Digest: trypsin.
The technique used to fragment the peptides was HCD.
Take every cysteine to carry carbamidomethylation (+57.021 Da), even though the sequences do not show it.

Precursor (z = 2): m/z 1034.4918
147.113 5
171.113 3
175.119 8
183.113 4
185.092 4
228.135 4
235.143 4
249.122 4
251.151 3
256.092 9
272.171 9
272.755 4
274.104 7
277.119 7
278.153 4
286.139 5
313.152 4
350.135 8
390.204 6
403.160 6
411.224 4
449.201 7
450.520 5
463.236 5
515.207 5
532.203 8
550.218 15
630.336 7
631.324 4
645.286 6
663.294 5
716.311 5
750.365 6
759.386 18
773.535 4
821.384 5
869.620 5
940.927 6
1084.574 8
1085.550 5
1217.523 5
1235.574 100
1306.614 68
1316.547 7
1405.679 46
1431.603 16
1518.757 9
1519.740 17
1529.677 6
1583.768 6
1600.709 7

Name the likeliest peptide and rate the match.
  DGTFEIVAPTYDEQMVPR, 99%

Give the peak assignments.
171.11,VA internal
175.12,y1
249.12,TF internal
256.09,b3-18
272.17,y2
274.10,b3
277.12,FE internal
390.20,FEI internal
403.16,b4-18
532.20,b5-18
550.22,b5
630.34,y5
645.29,b6-18
663.29,b6
759.39,y6
1235.57,y10
1306.61,y11
1405.68,y12
1518.76,y13

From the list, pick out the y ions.
y1, y2, y5, y6, y10, y11, y12 and y13.

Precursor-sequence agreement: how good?
The theoretical value, m/z 1034.4882, yields a relative error of +3.5 ppm.

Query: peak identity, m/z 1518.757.
You are looking at y13 at m/z 1518.757, which corresponds to the last 13 residues (IVAPTYDEQMVPR), charge 1+.

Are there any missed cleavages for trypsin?
Zero missed sites.